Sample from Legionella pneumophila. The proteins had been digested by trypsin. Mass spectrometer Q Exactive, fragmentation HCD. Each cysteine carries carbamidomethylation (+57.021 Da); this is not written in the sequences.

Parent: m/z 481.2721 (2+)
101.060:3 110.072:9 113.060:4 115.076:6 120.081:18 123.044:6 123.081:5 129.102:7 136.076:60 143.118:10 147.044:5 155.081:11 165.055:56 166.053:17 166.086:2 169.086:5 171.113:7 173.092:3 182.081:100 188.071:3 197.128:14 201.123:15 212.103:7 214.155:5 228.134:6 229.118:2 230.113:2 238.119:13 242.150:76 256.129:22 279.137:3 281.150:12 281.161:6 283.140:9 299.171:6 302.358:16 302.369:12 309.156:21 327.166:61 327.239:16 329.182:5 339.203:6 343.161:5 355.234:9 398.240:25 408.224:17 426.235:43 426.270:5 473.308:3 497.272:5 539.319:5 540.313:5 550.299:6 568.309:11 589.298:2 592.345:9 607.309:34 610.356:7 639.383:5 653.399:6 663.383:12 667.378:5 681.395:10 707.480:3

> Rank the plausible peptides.
AGLLPGTAVY
Estimated confidence: 0.99

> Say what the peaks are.
182.081 -> y1+, 281.150 -> y2+, 607.309 -> y6+, 242.150 -> b3+, 355.234 -> b4+, 610.356 -> b7+, 681.395 -> b8+, 589.298 -> y6-H2O+, 592.345 -> b7-H2O+, 663.383 -> b8-H2O+, 214.155 -> a3+, 327.239 -> a4+, 653.399 -> a8+, 212.103 -> internal-GTA-H2O, 230.113 -> internal-GTA, 238.119 -> internal-PGT-H2O, 256.129 -> internal-PGT, 327.166 -> internal-PGTA, 329.182 -> internal-GTAV, 426.235 -> internal-PGTAV, 136.076 -> imm Y

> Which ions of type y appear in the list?
y1, y2 and y6.

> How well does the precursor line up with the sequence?
We calculate m/z 481.2713, so the error is +1.7 ppm.

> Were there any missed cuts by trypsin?
None.